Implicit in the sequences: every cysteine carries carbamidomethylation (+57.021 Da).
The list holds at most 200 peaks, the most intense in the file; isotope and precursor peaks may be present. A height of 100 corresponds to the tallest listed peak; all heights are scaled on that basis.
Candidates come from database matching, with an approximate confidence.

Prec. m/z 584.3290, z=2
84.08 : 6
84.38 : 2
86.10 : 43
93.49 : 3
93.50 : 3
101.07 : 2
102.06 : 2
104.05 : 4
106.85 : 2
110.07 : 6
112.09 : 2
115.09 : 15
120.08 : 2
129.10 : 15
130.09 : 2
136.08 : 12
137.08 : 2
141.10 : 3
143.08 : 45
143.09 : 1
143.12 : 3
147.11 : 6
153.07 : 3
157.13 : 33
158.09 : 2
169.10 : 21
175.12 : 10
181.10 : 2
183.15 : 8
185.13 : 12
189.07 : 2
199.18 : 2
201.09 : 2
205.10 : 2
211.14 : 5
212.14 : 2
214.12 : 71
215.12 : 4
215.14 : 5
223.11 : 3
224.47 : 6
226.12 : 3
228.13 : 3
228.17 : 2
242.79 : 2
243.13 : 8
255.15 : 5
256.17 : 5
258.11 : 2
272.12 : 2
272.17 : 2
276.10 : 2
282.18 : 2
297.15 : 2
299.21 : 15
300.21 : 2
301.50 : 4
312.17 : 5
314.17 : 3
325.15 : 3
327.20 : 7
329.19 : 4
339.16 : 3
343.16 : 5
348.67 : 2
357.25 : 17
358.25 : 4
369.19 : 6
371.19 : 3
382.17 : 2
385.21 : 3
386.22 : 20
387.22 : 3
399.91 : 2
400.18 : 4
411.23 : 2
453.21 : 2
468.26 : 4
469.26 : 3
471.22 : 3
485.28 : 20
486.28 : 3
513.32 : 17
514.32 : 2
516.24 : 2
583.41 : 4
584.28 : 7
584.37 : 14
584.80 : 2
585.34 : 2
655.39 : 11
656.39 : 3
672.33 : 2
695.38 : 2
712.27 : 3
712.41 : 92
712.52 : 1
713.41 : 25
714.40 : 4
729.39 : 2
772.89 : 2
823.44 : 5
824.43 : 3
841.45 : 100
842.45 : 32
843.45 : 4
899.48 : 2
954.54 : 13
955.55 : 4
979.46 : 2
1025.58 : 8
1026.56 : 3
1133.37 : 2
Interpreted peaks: 86.10 [immonium L/I], 102.06 [immonium E], 112.09 [immonium R-NH3], 115.09 [a2+], 143.08 [b2+], 157.13 [AI-CO internal], 158.09 [y1-NH3+], 175.12 [y1+], 185.13 [AI internal], 214.12 [b3+], 215.12 [b3+ isotope], 215.14 [IE-CO internal], 228.13 [GAV internal], 243.13 [IE internal], 255.15 [y2-NH3+], 256.17 [AAI internal], 258.11 [EGA internal], 272.17 [y2+], 299.21 [a4+], 300.21 [a4+ isotope], 312.17 [y3-NH3+], 314.17 [AIE internal], 327.20 [b4+], 329.19 [y3+], 369.19 [y4-NH3+], 385.21 [AAIE internal], 386.22 [y4+], 387.22 [y4+ isotope], 468.26 [y5-NH3+], 469.26 [y5-NH3+ isotope], 485.28 [y5+], 486.28 [y5+ isotope], 655.39 [y7+], 656.39 [y7+ isotope], 695.38 [y8-NH3+], 712.41 [y8+], 713.41 [y8+ isotope], 823.44 [y9-H2O+], 824.43 [y9-NH3+], 841.45 [y9+], 842.45 [y9+ isotope], 843.45 [y9+ 2nd isotope], 954.54 [y10+], 955.55 [y10+ isotope], 1025.58 [y11+]
Top candidate: AAAIEGAVVGGPR
P(correct): 99%
Modified residues: none
Calculated mass: 1166.6408 Da
Precursor mass error: +2.3 ppm
Precursor neutral mass: 1166.643 Da
Stretches of unproven order: A7-V8

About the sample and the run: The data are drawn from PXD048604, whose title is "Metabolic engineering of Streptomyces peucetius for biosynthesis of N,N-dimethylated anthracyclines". Sample source (organism): Streptomyces peucetius subsp. caesius. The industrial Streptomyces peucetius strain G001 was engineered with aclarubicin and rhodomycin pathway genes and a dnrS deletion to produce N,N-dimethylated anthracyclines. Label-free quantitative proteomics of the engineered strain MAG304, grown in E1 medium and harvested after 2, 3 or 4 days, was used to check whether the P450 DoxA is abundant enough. Proteins were cut into peptides with trypsin. The spectra come from Q Exactive HF, and fragmentation was by HCD.